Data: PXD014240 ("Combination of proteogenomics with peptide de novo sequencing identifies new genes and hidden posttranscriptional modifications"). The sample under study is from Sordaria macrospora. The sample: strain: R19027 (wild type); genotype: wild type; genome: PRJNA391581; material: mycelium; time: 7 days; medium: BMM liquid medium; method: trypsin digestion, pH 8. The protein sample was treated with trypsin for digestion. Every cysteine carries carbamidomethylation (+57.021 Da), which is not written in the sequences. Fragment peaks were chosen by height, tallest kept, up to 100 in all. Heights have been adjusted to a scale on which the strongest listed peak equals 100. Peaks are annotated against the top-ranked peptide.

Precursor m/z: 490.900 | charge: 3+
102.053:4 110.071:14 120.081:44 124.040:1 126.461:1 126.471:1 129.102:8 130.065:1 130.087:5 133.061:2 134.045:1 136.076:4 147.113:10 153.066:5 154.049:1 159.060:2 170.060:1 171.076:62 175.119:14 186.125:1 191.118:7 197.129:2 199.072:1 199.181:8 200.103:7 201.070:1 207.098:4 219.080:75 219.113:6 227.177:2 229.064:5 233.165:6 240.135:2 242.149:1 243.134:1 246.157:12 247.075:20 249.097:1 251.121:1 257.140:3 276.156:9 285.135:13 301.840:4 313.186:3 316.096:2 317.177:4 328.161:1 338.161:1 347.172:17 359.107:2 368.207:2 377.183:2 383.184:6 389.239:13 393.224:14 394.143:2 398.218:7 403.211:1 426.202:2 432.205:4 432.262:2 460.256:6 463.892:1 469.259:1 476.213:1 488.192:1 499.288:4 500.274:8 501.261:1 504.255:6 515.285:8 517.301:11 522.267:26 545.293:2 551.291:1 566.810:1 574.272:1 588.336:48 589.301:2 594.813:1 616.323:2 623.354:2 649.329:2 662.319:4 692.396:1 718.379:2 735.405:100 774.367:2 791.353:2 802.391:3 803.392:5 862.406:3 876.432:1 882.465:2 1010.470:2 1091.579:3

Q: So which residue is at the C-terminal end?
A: Residue: arginine (R).

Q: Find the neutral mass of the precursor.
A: 1469.678 Da, the result of (m/z minus 1.00728) times 3.

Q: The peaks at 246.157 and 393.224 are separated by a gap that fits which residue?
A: Gap 147.067: phenylalanine (F), residue mass 147.068.

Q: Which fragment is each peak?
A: y1 175.119, y2 246.157, y3 393.224, y4 522.267, b3 398.218, b4 545.293, b5 616.323, b7 802.391, y4-H2O 504.255, y8-CH4SO 862.406, a2 233.165, int. FHF 432.205, imm. H 110.071, imm. F 120.081

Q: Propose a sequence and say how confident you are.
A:
1) LFHFAEGM[Oxidation]EFAR, probability 99%
Another precursor seems to contribute: DMFAQIEK (2+, m/z 491.24): y1 147.113, b2 247.075, y2 276.156, y3 389.239, b3 394.143, y4 517.301, y5 588.336, y6 735.405